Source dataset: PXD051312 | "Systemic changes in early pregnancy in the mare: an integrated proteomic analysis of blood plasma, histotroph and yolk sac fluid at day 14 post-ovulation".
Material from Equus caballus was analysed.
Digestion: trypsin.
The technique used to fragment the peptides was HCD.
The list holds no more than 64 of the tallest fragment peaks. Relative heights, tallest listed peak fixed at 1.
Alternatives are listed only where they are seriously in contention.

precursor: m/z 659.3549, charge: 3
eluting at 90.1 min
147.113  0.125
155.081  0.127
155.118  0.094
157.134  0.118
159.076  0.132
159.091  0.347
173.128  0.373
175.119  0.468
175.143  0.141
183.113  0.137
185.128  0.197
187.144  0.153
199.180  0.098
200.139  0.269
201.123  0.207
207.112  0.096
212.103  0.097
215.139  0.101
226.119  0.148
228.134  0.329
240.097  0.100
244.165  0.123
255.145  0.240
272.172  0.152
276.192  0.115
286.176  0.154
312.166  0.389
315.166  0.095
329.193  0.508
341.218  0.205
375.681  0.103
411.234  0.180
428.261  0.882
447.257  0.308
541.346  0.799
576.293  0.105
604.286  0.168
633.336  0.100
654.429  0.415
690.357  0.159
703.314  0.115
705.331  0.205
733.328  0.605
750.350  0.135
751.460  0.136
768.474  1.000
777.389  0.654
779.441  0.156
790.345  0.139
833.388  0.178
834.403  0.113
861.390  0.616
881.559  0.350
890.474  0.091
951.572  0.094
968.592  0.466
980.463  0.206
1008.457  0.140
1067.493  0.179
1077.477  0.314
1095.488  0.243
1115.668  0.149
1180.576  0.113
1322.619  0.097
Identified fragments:
175.119	y1+ +R
272.172	y2+ +P
329.193	y3+ +G
428.261	y4+ +V
541.346	y5+ +I
654.429	y6+ +L
768.474	y7+ +N
881.559	y8+ +I
968.592	y9+ +S
159.076	b2+ +AS
604.286	b6+
733.328	b7+ +E
861.390	b8+ +Q
1008.457	b9+ +F
1095.488	b10+ +S
1322.619	b12+ +IN
255.145	y2-NH3+
312.166	y3-NH3+
411.234	y4-NH3+
951.572	y9-NH3+
1077.477	b10-H2O+
576.293	a6+
705.331	a7+
833.388	a8+
980.463	a9+
1067.493	a10+
155.081	internal-GP
173.128	internal-SI-CO
183.113	internal-SI-H2O
200.139	internal-IN-CO
201.123	internal-SI
228.134	internal-IN
315.166	internal-SIN
341.218	internal-INL
Match: ASGRTMEQFSINLIVGPR
Confidence: fairly high, 90%
PTMs: none; Chemical formula: C85H142N26O26S; Theoretical neutral mass: 1975.0309 Da; Intensity explained: 70%; Backbone bonds with an ion: 13 of 17; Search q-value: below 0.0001